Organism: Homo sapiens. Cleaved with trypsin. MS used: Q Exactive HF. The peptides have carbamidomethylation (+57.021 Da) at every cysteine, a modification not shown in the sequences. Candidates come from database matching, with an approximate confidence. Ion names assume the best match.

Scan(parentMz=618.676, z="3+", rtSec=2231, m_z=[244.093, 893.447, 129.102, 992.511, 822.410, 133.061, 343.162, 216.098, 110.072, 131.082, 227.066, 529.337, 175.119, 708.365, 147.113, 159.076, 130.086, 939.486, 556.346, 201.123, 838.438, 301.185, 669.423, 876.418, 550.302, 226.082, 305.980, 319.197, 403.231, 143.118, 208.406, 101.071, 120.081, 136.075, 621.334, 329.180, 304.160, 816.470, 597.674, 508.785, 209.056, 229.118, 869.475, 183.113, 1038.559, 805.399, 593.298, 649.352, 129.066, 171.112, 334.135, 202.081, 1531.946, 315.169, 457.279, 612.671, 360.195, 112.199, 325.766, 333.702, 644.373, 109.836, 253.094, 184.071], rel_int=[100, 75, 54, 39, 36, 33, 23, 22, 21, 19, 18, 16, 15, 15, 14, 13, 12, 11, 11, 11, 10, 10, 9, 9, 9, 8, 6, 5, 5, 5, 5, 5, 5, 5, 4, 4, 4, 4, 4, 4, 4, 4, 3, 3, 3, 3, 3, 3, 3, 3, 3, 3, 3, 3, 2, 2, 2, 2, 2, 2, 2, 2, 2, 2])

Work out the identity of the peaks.
129.102 is y1-H2O, 216.098 is b3, 110.072 is imm H, 131.082 is a2, 529.337 is y5, 147.113 is y1, 159.076 is b2, 130.086 is y1-NH3, 939.486 is y9, 556.346 is b6, 201.123 is y2-NH3, 838.438 is y8, 301.185 is y3-H2O, 669.423 is b7, 319.197 is y3, 329.180 is b4, 816.470 is b8, 508.785 is b10²⁺, 1038.559 is y10, 593.298 is y11²⁺, 457.279 is b5, 612.671 is prec-H2O³⁺, 360.195 is internal VIM[+15.9949], 333.702 is y6²⁺

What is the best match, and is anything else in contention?
SAGIKVIM[+15.9949]VTGDHPITAK (prob. 99%)
Probably co-isolated: DQVANSAFVER [z=2] - 175.119 is y1, 244.093 is b2, 304.160 is y2, 343.162 is b3, 403.231 is y3, 550.302 is y4, 621.334 is y5, 708.365 is y6, 822.410 is y7, 893.447 is y8, 992.511 is y9